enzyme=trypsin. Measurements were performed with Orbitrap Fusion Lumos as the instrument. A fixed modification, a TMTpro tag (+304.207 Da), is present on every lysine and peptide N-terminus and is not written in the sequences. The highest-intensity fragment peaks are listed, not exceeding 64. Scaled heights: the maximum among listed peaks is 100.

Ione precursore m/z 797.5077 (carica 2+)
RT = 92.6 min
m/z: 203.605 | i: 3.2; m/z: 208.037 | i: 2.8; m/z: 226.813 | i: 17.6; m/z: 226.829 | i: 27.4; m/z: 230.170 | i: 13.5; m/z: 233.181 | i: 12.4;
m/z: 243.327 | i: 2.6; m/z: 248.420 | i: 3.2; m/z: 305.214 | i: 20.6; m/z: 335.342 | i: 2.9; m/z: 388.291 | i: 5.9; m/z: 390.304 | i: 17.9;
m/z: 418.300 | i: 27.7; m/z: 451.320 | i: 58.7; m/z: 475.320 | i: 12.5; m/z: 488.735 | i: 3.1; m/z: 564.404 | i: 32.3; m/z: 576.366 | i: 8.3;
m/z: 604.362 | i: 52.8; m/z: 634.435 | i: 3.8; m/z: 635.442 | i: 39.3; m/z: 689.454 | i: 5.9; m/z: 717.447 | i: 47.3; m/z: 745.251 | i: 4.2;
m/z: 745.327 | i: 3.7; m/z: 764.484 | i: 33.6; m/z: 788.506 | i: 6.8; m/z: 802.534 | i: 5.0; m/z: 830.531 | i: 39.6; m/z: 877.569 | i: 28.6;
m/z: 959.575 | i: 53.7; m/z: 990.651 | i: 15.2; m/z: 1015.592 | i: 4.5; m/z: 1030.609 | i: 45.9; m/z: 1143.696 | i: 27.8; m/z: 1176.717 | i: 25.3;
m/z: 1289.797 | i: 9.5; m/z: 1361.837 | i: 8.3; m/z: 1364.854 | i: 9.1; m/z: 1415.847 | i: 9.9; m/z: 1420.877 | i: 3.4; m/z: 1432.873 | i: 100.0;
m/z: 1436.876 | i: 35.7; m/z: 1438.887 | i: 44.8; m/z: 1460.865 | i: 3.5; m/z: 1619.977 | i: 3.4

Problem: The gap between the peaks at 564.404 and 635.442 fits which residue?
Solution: The match is alanine (A): gap 71.038, residue mass 71.037.

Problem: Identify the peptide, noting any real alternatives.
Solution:
1) LGELLEALK: 0.99

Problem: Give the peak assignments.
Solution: tag ion 305.214, a1 390.304, b1 418.300, y1 451.320, b2 475.320, y2 564.404, a3 576.366, b3 604.362, y3 635.442, a4 689.454, b4 717.447, y4 764.484, precursor-H2O++ 788.506, a5 802.534, b5 830.531, y5 877.569, b6 959.575, y6 990.651, b7 1030.609, b8 1143.696, y8 1176.717

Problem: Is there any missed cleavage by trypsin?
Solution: None were missed.

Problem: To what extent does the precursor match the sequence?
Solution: Taking 797.5072 as the calculated m/z, the error equals +0.6 ppm.

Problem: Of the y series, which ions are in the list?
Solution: y1, y2, y3, y4, y5, y6 and y8.